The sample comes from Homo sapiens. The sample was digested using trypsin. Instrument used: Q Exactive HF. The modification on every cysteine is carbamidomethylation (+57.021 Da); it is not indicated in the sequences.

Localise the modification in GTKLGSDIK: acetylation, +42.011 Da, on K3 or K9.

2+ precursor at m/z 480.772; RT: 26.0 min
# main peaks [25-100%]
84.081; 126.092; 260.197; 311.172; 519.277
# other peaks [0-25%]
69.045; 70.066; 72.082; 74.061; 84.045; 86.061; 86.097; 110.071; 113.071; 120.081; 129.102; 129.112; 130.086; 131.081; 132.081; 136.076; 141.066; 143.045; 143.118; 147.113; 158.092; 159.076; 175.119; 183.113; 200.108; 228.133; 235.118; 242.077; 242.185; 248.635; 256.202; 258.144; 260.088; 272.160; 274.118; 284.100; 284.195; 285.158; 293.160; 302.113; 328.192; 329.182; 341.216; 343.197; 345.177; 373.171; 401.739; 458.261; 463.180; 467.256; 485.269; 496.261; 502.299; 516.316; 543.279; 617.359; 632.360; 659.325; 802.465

The residue carrying it is K3: GTK(+42.01)LGSDIK. Take y1 at 147.113, y2 at 260.197 and y5 at 519.277: this evidence fits K3 and not K9.

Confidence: 99%
Peak annotations: 74.061 [Imm-T]; 84.081 [Imm-K-NH3]; 86.097 [Imm-L/I]; 126.092 [Imm-K(ac)-NH3]; 129.102 [y1-H2O]; 130.086 [y1-NH3]; 131.081 [a2]; 141.066 [b2-H2O]; 143.118 [Imm-K(ac)]; 147.113 [y1]; 159.076 [b2]; 242.077 [internal GSD-H2O]; 242.185 [y2-H2O]; 258.144 [internal LGS]; 260.088 [internal GSD]; 260.197 [y2]; 311.172 [b3-H2O]; 329.182 [b3]; 341.216 [internal K(+42.01)LG]; 373.171 [internal LGSD]; 401.739 [y7^2+]; 519.277 [y5]; 632.360 [y6]; 802.465 [y7]